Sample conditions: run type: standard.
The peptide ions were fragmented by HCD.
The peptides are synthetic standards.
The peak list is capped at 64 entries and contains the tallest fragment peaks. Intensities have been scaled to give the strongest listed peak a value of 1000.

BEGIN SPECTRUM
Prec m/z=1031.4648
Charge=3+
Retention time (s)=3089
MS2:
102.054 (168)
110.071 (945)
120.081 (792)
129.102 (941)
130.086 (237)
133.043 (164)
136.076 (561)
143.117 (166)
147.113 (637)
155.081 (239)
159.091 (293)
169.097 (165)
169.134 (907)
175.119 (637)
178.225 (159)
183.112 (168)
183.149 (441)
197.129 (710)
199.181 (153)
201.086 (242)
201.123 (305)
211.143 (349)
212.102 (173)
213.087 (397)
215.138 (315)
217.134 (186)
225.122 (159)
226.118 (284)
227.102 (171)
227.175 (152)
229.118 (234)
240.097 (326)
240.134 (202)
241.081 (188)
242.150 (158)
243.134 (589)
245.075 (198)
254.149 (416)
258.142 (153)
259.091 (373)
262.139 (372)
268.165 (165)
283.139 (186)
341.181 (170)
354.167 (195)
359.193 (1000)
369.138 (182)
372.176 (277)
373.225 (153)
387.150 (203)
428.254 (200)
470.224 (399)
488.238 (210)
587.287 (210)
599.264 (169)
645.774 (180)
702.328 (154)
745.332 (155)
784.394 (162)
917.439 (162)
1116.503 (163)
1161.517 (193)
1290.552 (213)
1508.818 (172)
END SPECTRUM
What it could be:
* PVGFGEKSDEDELMAELEELEQEEPDK (confidence 99%)
Chemical formula: C131H202N30O54S
Share of listed intensity explained: 49%
Measured neutral mass: 3091.373 Da
Residues the ladder does not order: P1-V2, F4-E6, K7-D9, E10-D11, M14-E18, E19-E21, Q22-E23
Assigned peaks: Imm-E 102.05; Imm-F 120.08; y1-H2O 129.10; y1-NH3 130.09; y1 147.11; a2 169.13; b2 197.13; b3 254.15; y2 262.14; y3-H2O 341.18; ELE-H2O internal 354.17; y3 359.19; EQE-H2O internal 369.14; ELE internal 372.18; EQE internal 387.15; y4-H2O 470.22; y4 488.24; b6 587.29; y5-H2O 599.26; b12²⁺ 645.77; b13²⁺ 702.33; y6 745.33; b8-H2O 784.39; b9 917.44; y9 1116.50; b11 1161.52; b12 1290.55